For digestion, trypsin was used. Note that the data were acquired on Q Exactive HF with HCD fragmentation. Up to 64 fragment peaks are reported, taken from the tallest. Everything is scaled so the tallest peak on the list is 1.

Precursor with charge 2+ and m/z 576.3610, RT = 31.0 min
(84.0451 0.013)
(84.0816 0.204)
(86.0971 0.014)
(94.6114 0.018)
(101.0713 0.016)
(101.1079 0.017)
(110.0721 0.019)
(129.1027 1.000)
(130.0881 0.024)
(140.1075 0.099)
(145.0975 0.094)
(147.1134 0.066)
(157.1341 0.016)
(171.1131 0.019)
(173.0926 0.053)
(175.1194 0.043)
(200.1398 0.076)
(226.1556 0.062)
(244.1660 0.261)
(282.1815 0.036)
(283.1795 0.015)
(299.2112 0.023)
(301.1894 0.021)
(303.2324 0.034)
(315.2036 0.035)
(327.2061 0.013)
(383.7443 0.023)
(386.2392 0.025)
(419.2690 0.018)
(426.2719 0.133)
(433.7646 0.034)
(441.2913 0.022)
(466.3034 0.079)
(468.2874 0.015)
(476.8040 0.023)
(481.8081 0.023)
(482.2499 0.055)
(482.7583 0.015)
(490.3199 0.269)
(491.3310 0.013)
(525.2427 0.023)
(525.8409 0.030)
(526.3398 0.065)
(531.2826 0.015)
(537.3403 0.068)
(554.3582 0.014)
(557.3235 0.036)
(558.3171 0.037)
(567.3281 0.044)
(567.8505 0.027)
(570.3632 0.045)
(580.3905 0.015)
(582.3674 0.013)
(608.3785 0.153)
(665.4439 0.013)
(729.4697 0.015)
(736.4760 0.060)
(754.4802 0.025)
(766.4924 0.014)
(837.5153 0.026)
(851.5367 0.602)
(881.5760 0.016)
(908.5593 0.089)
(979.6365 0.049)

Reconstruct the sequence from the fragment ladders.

Precursor (2+) at m/z 576.3610: neutral mass 1150.707 Da.

Starting from water plus a proton (19.018), the y series reads from the C-terminus:
y1 147.1134: +128.0956 = K
y2 244.1660: +97.0526 = P
y3 315.2036: +71.0376 = A
y4 386.2392: +71.0356 = A
y ion 570.3632: +184.1240 = possibly A + L/I
y ion 754.4802: +184.1170 = possibly A + L/I
y ion 851.5367: +97.0565 = P
y ion 979.6365: +128.0998 = K
Subtract the last y ion from the whole peptide (MH+): 172.08 = possibly A + T

Starting from a proton (1.007), the b series reads from the N-terminus:
b2 173.0926: +172.0853 = possibly A + T
b3 301.1894: +128.0968 = K
b ion 582.3674: +281.1780 = an open gap
b ion 766.4924: +184.1250 = possibly A + L/I
b ion 837.5153: +71.0229 = A
b ion 908.5593: +71.0440 = A
Last b -> MH+ - H2O (whole peptide): 225.14 = possibly K + P

Result: {172.0853}KP{184.1170}{184.1250}AAPK, incomplete where a mass is shown.

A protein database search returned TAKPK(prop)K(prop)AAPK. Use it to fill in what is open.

172.0853 = TA (calculated 172.085)
184.1170 = K(prop) (calculated 184.121)
184.1250 = K(prop) (calculated 184.121)
The whole peptide comes to 1150.707 Da, against 1150.707 measured.

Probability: 90%
Labelled peaks:
m/z 147.1134: y1
m/z 244.1660: y2
m/z 315.2036: y3
m/z 386.2392: y4
m/z 570.3632: y5
m/z 754.4802: y6
m/z 851.5367: y7
m/z 426.2719: y7++
m/z 979.6365: y8
m/z 490.3199: y8++
m/z 525.8409: y9++
m/z 173.0926: b2
m/z 301.1894: b3
m/z 582.3674: b5
m/z 766.4924: b6
m/z 383.7443: b6++
m/z 837.5153: b7
m/z 419.2690: b7++
m/z 908.5593: b8
m/z 129.1027: y1-H2O
m/z 130.0881: y1-NH3
m/z 226.1556: y2-H2O
m/z 481.8081: y8-NH3++
m/z 283.1795: b3-H2O
m/z 145.0975: a2
m/z 567.8505: parent-NH3++
m/z 200.1398: internal-AK
m/z 282.1815: internal-PK(prop)
m/z 327.2061: internal-K(prop)AA
m/z 466.3034: internal-PK(prop)K(prop)
m/z 537.3403: internal-PK(prop)K(prop)A
m/z 608.3785: internal-PK(prop)K(prop)AA
m/z 84.0816: imm. K-NH3
m/z 101.1079: imm. K